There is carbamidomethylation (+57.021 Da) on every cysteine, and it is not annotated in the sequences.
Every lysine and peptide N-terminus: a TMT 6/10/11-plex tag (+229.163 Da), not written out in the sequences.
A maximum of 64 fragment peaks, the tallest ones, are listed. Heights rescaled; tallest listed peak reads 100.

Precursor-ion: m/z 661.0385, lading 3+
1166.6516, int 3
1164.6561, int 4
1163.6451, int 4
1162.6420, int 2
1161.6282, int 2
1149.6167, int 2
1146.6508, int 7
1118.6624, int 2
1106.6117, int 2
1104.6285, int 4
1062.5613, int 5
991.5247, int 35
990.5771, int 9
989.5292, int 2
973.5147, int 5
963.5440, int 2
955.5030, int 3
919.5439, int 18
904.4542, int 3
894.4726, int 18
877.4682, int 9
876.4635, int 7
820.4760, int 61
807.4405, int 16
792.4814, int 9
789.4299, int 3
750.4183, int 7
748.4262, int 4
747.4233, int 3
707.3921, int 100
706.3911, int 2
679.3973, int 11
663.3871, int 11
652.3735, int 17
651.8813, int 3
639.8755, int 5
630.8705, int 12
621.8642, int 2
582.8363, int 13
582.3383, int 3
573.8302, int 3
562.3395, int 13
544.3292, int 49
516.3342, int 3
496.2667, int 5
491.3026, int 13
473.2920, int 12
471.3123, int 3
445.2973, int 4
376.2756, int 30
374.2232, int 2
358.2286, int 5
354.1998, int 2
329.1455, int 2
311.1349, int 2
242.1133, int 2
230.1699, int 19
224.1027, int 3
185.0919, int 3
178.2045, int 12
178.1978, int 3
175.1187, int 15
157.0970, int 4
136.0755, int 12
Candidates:
- SGVAYIVAPSGSTADK (prob. 0.99)
Mods: only the fixed ones
Elemental formula: C82[13C]8H147N19[15N]2O28
Monoisotopic mass: 1980.0934 Da
Share of listed intensity explained: 76%
Protein: Bifunctional purine biosynthesis protein ATIC (Atic, Q9CWJ9)
Organism: Mus musculus
Peak annotations:
1166.6516, int 3 (unassigned)
1164.6561, int 4 (unassigned)
1163.6451, int 4 (unassigned)
1162.6420, int 2 (unassigned)
1161.6282, int 2 (y10)
1149.6167, int 2 (unassigned)
1146.6508, int 7 (unassigned)
1118.6624, int 2 (unassigned)
1106.6117, int 2 (unassigned)
1104.6285, int 4 (unassigned)
1062.5613, int 5 (y9)
991.5247, int 35 (y8)
990.5771, int 9 (b8)
989.5292, int 2 (unassigned)
973.5147, int 5 (y8-H2O)
963.5440, int 2 (unassigned)
955.5030, int 3 (unassigned)
919.5439, int 18 (b7)
904.4542, int 3 (unassigned)
894.4726, int 18 (y7)
877.4682, int 9 (unassigned)
876.4635, int 7 (y7-H2O)
820.4760, int 61 (b6)
807.4405, int 16 (y6)
792.4814, int 9 (a6)
789.4299, int 3 (y6-H2O)
750.4183, int 7 (y5)
748.4262, int 4 (unassigned)
747.4233, int 3 (unassigned)
707.3921, int 100 (b5)
706.3911, int 2 (unassigned)
679.3973, int 11 (a5)
663.3871, int 11 (y4)
652.3735, int 17 (unassigned)
651.8813, int 3 (unassigned)
639.8755, int 5 (unassigned)
630.8705, int 12 (unassigned)
621.8642, int 2 (unassigned)
582.8363, int 13 (unassigned)
582.3383, int 3 (unassigned)
573.8302, int 3 (unassigned)
562.3395, int 13 (y3)
544.3292, int 49 (b4)
516.3342, int 3 (a4)
496.2667, int 5 (y8++)
491.3026, int 13 (y2)
473.2920, int 12 (b3)
471.3123, int 3 (unassigned)
445.2973, int 4 (a3)
376.2756, int 30 (y1)
374.2232, int 2 (b2)
358.2286, int 5 (unassigned)
354.1998, int 2 (unassigned)
329.1455, int 2 (internal PSGS)
311.1349, int 2 (unassigned)
242.1133, int 2 (internal PSG)
230.1699, int 19 (whole tag)
224.1027, int 3 (internal PSG-H2O)
185.0919, int 3 (internal PS)
178.2045, int 12 (unassigned)
178.1978, int 3 (unassigned)
175.1187, int 15 (unassigned)
157.0970, int 4 (internal GV)
136.0755, int 12 (Y immonium)

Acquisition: Organism: Mus musculus. Liver lysed in 8 M urea/TEAB, digested with LysC and trypsin, TMT 10-plex labelled, basic pH reverse-phase fractionation into 24 fractions, each run 2 h on Easy nLC 1200 with Orbitrap Fusion Lumos, HCD MS2. Experimental condition: run type: fraction series; material: liver; genotype: Hlcs floxed; time: 24 h fasted; tmt mix: eGFP-injected control and iCre-injected Hlcs liver knockout; fraction: 6. The peptides result from digestion with trypsin. Tandem mass spectra were obtained on Orbitrap Fusion Lumos by means of HCD fragmentation.